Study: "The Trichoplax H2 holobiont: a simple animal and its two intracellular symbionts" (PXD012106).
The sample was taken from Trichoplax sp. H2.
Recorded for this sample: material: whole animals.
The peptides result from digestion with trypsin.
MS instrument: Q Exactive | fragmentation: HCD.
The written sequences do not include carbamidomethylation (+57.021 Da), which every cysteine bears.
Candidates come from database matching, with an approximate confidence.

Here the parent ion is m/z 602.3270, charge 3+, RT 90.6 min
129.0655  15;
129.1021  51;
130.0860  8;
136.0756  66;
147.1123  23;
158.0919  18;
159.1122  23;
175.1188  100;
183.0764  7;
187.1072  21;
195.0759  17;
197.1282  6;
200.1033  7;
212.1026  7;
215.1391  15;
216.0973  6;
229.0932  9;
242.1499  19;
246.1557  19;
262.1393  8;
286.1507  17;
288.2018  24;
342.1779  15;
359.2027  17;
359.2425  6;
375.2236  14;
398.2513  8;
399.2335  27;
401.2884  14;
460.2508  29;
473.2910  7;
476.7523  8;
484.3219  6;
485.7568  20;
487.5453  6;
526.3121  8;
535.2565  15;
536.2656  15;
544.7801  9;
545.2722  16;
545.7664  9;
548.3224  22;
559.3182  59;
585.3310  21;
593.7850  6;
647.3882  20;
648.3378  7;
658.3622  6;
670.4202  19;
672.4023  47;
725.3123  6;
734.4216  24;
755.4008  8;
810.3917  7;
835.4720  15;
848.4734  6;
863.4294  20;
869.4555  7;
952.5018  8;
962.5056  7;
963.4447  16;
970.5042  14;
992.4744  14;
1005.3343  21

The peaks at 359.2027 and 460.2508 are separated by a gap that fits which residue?
The gap comes to 101.0481. The residue that fits is threonine (T), residue mass 101.0477.

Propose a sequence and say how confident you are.
RIQQQTNTYIVTPSR, very strong, 99%

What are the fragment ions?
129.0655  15 none;
129.1021  51 none;
130.0860  8 none;
136.0756  66 Y immonium;
147.1123  23 none;
158.0919  18 y1-NH3;
159.1122  23 none;
175.1188  100 y1;
183.0764  7 none;
187.1072  21 none;
195.0759  17 none;
197.1282  6 none;
200.1033  7 none;
212.1026  7 none;
215.1391  15 none;
216.0973  6 none;
229.0932  9 none;
242.1499  19 none;
246.1557  19 none;
262.1393  8 none;
286.1507  17 none;
288.2018  24 none;
342.1779  15 y3-NH3;
359.2027  17 y3;
359.2425  6 none;
375.2236  14 none;
398.2513  8 b3;
399.2335  27 none;
401.2884  14 none;
460.2508  29 y4;
473.2910  7 none;
476.7523  8 b8-H2O^2;
484.3219  6 none;
485.7568  20 b8^2;
487.5453  6 none;
526.3121  8 b4;
535.2565  15 none;
536.2656  15 none;
544.7801  9 none;
545.2722  16 none;
545.7664  9 none;
548.3224  22 none;
559.3182  59 y5;
585.3310  21 none;
593.7850  6 none;
647.3882  20 none;
648.3378  7 none;
658.3622  6 none;
670.4202  19 none;
672.4023  47 y6;
725.3123  6 none;
734.4216  24 none;
755.4008  8 none;
810.3917  7 none;
835.4720  15 y7;
848.4734  6 none;
863.4294  20 none;
869.4555  7 b7;
952.5018  8 b8-H2O;
962.5056  7 none;
963.4447  16 none;
970.5042  14 b8;
992.4744  14 none;
1005.3343  21 none
Looks chimeric with: GANNNSVM(ox)ILR [z=2] - b2 129.0655, y2 288.2018, y3 401.2884, y4 548.3224, y5 647.3882, y6 734.4216, y8 962.5056